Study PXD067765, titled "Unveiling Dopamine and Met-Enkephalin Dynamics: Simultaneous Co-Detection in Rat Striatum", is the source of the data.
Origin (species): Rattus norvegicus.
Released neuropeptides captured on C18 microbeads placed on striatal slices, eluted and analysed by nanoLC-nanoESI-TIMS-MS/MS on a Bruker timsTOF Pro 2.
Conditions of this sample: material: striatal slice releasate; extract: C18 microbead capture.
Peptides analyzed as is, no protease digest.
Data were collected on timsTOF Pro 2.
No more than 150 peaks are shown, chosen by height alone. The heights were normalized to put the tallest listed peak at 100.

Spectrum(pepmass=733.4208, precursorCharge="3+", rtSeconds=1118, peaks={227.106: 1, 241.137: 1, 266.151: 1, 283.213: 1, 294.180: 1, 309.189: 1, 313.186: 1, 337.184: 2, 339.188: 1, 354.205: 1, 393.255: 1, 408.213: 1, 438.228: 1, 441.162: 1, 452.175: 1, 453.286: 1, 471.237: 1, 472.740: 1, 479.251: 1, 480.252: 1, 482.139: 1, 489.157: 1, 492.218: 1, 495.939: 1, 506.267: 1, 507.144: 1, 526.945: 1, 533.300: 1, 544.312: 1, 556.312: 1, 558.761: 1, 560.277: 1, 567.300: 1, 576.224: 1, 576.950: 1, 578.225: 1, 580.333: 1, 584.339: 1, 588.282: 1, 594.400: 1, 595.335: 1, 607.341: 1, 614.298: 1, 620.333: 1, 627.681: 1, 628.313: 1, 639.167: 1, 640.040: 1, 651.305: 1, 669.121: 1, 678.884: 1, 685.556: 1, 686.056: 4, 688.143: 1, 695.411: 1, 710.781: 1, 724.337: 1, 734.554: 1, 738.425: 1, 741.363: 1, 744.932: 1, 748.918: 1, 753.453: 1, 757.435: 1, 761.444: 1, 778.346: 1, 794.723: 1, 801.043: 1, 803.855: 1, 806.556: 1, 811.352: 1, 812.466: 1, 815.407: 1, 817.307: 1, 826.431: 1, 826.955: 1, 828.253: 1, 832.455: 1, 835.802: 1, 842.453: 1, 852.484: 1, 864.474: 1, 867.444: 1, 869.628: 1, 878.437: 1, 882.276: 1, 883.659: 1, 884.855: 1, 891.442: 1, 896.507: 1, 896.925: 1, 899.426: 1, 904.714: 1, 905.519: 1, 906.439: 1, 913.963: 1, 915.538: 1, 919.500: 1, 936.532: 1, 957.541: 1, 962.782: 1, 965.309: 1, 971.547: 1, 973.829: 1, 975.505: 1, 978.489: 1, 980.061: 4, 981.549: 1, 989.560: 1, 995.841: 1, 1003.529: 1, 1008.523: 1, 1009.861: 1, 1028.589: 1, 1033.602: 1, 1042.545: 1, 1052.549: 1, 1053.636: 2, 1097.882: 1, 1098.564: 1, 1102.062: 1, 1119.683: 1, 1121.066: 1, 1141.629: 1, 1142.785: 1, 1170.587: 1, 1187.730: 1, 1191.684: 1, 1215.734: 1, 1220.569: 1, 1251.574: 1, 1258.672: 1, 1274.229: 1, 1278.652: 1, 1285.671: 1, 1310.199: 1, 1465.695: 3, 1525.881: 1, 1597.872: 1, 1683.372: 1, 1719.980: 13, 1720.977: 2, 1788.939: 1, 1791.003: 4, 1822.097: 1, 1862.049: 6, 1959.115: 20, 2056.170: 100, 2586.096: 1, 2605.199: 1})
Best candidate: AAPPAAPPVFPEVRVRPGSVLA [high, 90%]
PTMs: none
Chemical formula: C102H164N28O26
Calculated monoisotopic mass: 2197.2372 Da
Precursor error: +1.6 ppm
Intensity explained: 73%
Backbone bonds with an ion: 9 of 21
Protein's organism: Rattus norvegicus
Neutral mass: 2197.241 Da
Order not shown by the fragments: V9-F10, P11-E12, V13-G18, S19-A22
Matched peaks:
1053.636: y10
1525.881: y14
1719.980: y16
1791.003: y17
1862.049: y18
1959.115: y19
980.061: y19^2+
2056.170: y20
1028.589: y20^2+
686.056: y20^3+
337.184: b4
408.213: b5
479.251: b6
919.500: b10
905.519: b18^2+
971.547: y19-NH3^2+
896.507: b18-H2O^2+
989.560: b20-H2O^2+
309.189: a4
266.151: int(APP)
294.180: int(PPV)
533.300: int(PAAPPV)
480.252: b6 13C
1720.977: y16 13C